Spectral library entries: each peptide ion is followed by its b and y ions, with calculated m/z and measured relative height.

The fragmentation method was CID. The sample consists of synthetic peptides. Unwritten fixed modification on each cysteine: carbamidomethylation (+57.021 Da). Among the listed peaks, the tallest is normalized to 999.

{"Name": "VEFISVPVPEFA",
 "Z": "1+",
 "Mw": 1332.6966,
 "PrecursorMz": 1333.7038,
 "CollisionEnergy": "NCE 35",
 "data": [[376.187, 10, "b3"], [463.219, 259, "y4"], [489.271, 13, "b4"], [562.287, 15, "y5"], [576.303, 13, "b5"], [659.340, 999, "y6"], [675.371, 118, "b6"], [758.408, 48, "y7"], [772.424, 25, "b7"], [845.440, 46, "y8"], [871.492, 53, "b8"], [958.524, 9, "y9"], [968.545, 4, "b9"], [1097.588, 19, "b10"], [1105.593, 22, "y10"], [1234.635, 1, "y11"], [1244.656, 45, "b11"]]}

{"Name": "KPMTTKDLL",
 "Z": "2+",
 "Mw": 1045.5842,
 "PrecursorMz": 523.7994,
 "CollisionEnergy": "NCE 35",
 "data": [[226.155, 97, "b2"], [245.186, 85, "y2"], [280.149, 2, "b5^2"], [295.181, 4, "y5^2"], [344.197, 5, "b6^2"], [357.195, 86, "b3"], [360.213, 8, "y3"], [401.710, 97, "b7^2"], [411.225, 15, "y7^2"], [458.243, 999, "b4"], [458.252, 999, "b8^2"], [459.752, 384, "y8^2"], [488.308, 34, "y4"], [559.291, 125, "b5"], [589.356, 50, "y5"], [687.386, 168, "b6"], [690.403, 183, "y6"], [802.413, 130, "b7"], [821.444, 170, "y7"], [915.497, 40, "b8"], [918.496, 469, "y8"]]}

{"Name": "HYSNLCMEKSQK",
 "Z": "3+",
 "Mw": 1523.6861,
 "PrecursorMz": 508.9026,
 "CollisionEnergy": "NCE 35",
 "data": [[147.113, 34, "y1"], [151.068, 1, "b2^2"], [251.606, 14, "b4^2"], [275.171, 48, "y2"], [301.130, 139, "b2"], [308.148, 67, "b5^2"], [310.174, 32, "y5^2"], [362.203, 74, "y3"], [375.694, 39, "y6^2"], [388.162, 51, "b3"], [388.163, 51, "b6^2"], [455.710, 999, "y7^2"], [490.298, 232, "y4"], [502.204, 759, "b4"], [512.252, 5, "y8^2"], [518.205, 649, "b8^2"], [569.273, 98, "y9^2"], [582.252, 37, "b9^2"], [612.789, 197, "y10^2"], [615.289, 190, "b5"], [619.341, 105, "y5"], [689.798, 77, "b11^2"], [694.321, 408, "y11^2"], [750.381, 137, "y6"], [775.319, 77, "b6"], [906.360, 18, "b7"], [910.412, 129, "y7"], [1023.496, 3, "y8"], [1035.402, 53, "b8"], [1137.539, 6, "y9"], [1163.497, 4, "b9"], [1224.571, 3, "y10"]]}

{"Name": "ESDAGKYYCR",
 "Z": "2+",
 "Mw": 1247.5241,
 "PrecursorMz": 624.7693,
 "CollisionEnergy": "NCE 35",
 "data": [[175.119, 7, "y1"], [217.082, 6, "b2"], [294.635, 1, "b6^2"], [332.109, 46, "b3"], [335.150, 85, "y2"], [376.167, 2, "b7^2"], [395.189, 53, "y5^2"], [403.146, 22, "b4"], [423.700, 141, "y6^2"], [459.219, 877, "y7^2"], [498.213, 388, "y3"], [516.732, 288, "y8^2"], [537.714, 5, "b9^2"], [560.248, 467, "y9^2"], [588.262, 37, "b6"], [661.276, 999, "y4"], [751.326, 54, "b7"], [789.371, 173, "y5"], [846.393, 501, "y6"], [914.389, 23, "b8"], [917.430, 172, "y7"], [1032.457, 62, "y8"], [1074.420, 27, "b9"], [1119.489, 5, "y9"]]}

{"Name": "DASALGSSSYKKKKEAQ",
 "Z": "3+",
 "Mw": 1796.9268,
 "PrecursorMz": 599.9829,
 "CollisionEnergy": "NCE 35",
 "data": [[187.071, 37, "b2"], [218.114, 4, "y2"], [238.129, 22, "y4^2"], [274.103, 40, "b3"], [302.177, 1, "y5^2"], [345.140, 70, "b4"], [347.156, 7, "y3"], [366.224, 15, "y6^2"], [430.272, 39, "y7^2"], [458.225, 105, "b5"], [475.251, 14, "y4"], [511.803, 24, "y8^2"], [515.246, 19, "b6"], [534.254, 13, "b11^2"], [555.319, 81, "y9^2"], [603.346, 10, "y5"], [642.351, 168, "y11^2"], [662.349, 92, "b13^2"], [670.862, 999, "y12^2"], [689.310, 13, "b8"], [727.404, 899, "y13^2"], [731.441, 16, "y6"], [762.923, 646, "y14^2"], [790.918, 10, "b15^2"], [806.439, 538, "y15^2"], [826.436, 103, "b16^2"], [841.957, 10, "y16^2"], [859.536, 4, "y7"], [939.405, 3, "b10"], [1067.500, 1, "b11"], [1109.631, 1, "y9"], [1195.595, 2, "b12"], [1196.663, 1, "y10"], [1340.717, 1, "y12"], [1453.801, 1, "y13"]]}

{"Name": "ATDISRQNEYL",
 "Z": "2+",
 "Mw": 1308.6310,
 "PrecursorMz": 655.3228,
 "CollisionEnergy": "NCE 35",
 "data": [[288.119, 32, "b3"], [295.165, 228, "y2"], [322.672, 2, "b6^2"], [401.203, 35, "b4"], [424.208, 13, "y3"], [443.723, 11, "b8^2"], [488.235, 22, "b5"], [508.244, 150, "b9^2"], [511.767, 13, "y8^2"], [538.251, 31, "y4"], [569.280, 42, "y9^2"], [589.775, 999, "b10^2"], [619.804, 12, "y10^2"], [644.336, 48, "b6"], [666.309, 16, "y5"], [772.395, 65, "b7"], [822.410, 47, "y6"], [886.438, 63, "b8"], [909.442, 106, "y7"], [1015.480, 450, "b9"], [1022.527, 24, "y8"], [1137.553, 23, "y9"], [1178.544, 19, "b10"]]}

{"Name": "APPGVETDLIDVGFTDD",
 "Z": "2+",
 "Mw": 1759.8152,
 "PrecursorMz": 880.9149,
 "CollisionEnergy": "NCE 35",
 "data": [[249.072, 4, "y2"], [266.150, 5, "b3"], [323.171, 11, "b4"], [350.119, 76, "y3"], [422.240, 28, "b5"], [497.188, 35, "y4"], [551.282, 20, "b6"], [554.209, 440, "y5"], [652.330, 26, "b7"], [653.278, 96, "y6"], [767.357, 50, "b8"], [768.305, 446, "y7"], [993.525, 505, "b10"], [994.473, 190, "y9"], [1108.552, 105, "b11"], [1109.500, 64, "y10"], [1207.620, 999, "b12"], [1210.547, 30, "y11"], [1264.642, 52, "b13"], [1339.590, 26, "y12"], [1411.710, 102, "b14"], [1438.658, 2, "y13"], [1495.680, 3, "y14"], [1512.758, 18, "b15"], [1627.785, 1, "b16"]]}

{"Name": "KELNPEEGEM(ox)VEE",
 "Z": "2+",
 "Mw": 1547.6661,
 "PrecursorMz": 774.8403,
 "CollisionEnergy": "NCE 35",
 "data": [[258.145, 13, "b2"], [277.103, 50, "y2"], [356.187, 21, "b6^2"], [371.229, 58, "b3"], [376.171, 47, "y3"], [449.219, 1, "b8^2"], [485.272, 193, "b4"], [523.207, 56, "y4"], [582.325, 12, "b5"], [587.258, 88, "b10^2"], [636.792, 210, "b11^2"], [652.249, 29, "y5"], [701.314, 999, "b12^2"], [709.271, 133, "y6"], [711.367, 147, "b6"], [838.313, 77, "y7"], [840.410, 278, "b7"], [897.431, 33, "b8"], [967.356, 13, "y8"], [1026.474, 118, "b9"], [1064.409, 618, "y9"], [1173.509, 144, "b10"], [1178.452, 97, "y10"], [1272.578, 367, "b11"], [1291.536, 17, "y11"], [1401.620, 24, "b12"], [1420.578, 3, "y12"]]}

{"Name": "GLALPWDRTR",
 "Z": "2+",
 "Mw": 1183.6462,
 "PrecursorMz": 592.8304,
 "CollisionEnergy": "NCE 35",
 "data": [[171.113, 64, "b2"], [175.119, 36, "y1"], [242.150, 546, "b3"], [276.167, 258, "y2"], [355.234, 92, "b4"], [367.191, 9, "y5^2"], [415.717, 746, "y6^2"], [432.268, 999, "y3"], [452.287, 25, "b5"], [455.251, 9, "b8^2"], [472.259, 302, "y7^2"], [505.775, 14, "b9^2"], [507.778, 239, "y8^2"], [547.295, 64, "y4"], [564.320, 169, "y9^2"], [638.366, 29, "b6"], [733.374, 31, "y5"], [753.393, 225, "b7"], [830.427, 474, "y6"], [909.494, 83, "b8"], [943.511, 23, "y7"], [1010.542, 135, "b9"], [1014.548, 11, "y8"], [1127.632, 1, "y9"]]}

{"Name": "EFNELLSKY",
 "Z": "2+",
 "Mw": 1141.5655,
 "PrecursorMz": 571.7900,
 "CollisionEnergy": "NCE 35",
 "data": [[182.081, 290, "y1"], [255.650, 1, "y4^2"], [277.118, 42, "b2"], [310.176, 194, "y2"], [312.192, 7, "y5^2"], [376.713, 2, "y6^2"], [391.161, 19, "b3"], [397.208, 999, "y3"], [433.735, 32, "y7^2"], [481.253, 159, "b8^2"], [507.269, 9, "y8^2"], [510.292, 657, "y4"], [520.204, 43, "b4"], [623.376, 325, "y5"], [633.288, 90, "b5"], [746.372, 218, "b6"], [752.419, 99, "y6"], [833.404, 129, "b7"], [866.462, 162, "y7"], [961.499, 360, "b8"], [1013.530, 2, "y8"]]}

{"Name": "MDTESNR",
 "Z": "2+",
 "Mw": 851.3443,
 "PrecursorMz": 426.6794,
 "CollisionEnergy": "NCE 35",
 "data": [[175.119, 129, "y1"], [247.075, 518, "b2"], [253.122, 59, "y4^2"], [289.162, 53, "y2"], [303.646, 83, "y5^2"], [348.122, 93, "b3"], [361.159, 24, "y6^2"], [376.194, 313, "y3"], [477.165, 75, "b4"], [505.237, 202, "y4"], [564.197, 33, "b5"], [606.284, 999, "y5"], [678.240, 27, "b6"], [721.311, 523, "y6"]]}

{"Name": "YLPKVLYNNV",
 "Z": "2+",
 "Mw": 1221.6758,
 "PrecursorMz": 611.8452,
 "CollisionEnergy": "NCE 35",
 "data": [[232.129, 33, "y2"], [277.155, 279, "b2"], [301.189, 1, "b5^2"], [346.172, 51, "y3"], [374.207, 5, "b3"], [425.245, 2, "y7^2"], [439.263, 7, "b7^2"], [473.771, 999, "y8^2"], [496.284, 9, "b8^2"], [502.302, 10, "b4"], [509.235, 293, "y4"], [530.313, 6, "y9^2"], [553.306, 174, "b9^2"], [601.371, 68, "b5"], [622.320, 24, "y5"], [714.455, 365, "b6"], [721.388, 28, "y6"], [849.483, 17, "y7"], [877.518, 104, "b7"], [946.536, 809, "y8"], [991.561, 69, "b8"], [1059.620, 3, "y9"], [1105.604, 15, "b9"]]}

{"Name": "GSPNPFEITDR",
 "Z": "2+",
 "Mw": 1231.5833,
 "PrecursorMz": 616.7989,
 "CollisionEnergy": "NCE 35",
 "data": [[175.119, 1, "y1"], [242.114, 1, "b3"], [290.146, 4, "y2"], [317.164, 1, "y5^2"], [356.156, 17, "b4"], [391.194, 21, "y3"], [439.224, 11, "y7^2"], [453.209, 3, "b5"], [496.246, 4, "y8^2"], [504.278, 26, "y4"], [544.772, 999, "y9^2"], [588.288, 8, "y10^2"], [600.278, 7, "b6"], [633.320, 13, "y5"], [729.320, 10, "b7"], [780.389, 11, "y6"], [842.404, 13, "b8"], [877.441, 175, "y7"], [943.452, 2, "b9"], [991.484, 17, "y8"], [1058.479, 4, "b10"], [1088.537, 14, "y9"], [1175.569, 1, "y10"]]}

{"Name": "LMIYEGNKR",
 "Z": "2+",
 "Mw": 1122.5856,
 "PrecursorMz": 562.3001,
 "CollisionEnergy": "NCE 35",
 "data": [[175.119, 52, "y1"], [245.132, 327, "b2"], [302.164, 12, "y5^2"], [303.214, 23, "y2"], [358.216, 98, "b3"], [383.696, 151, "y6^2"], [417.257, 30, "y3"], [440.238, 999, "y7^2"], [474.278, 398, "y4"], [475.244, 65, "b8^2"], [505.758, 301, "y8^2"], [521.279, 92, "b4"], [603.321, 414, "y5"], [650.322, 50, "b5"], [707.343, 19, "b6"], [766.384, 919, "y6"], [821.386, 8, "b7"], [879.468, 588, "y7"], [949.481, 76, "b8"], [1010.509, 17, "y8"]]}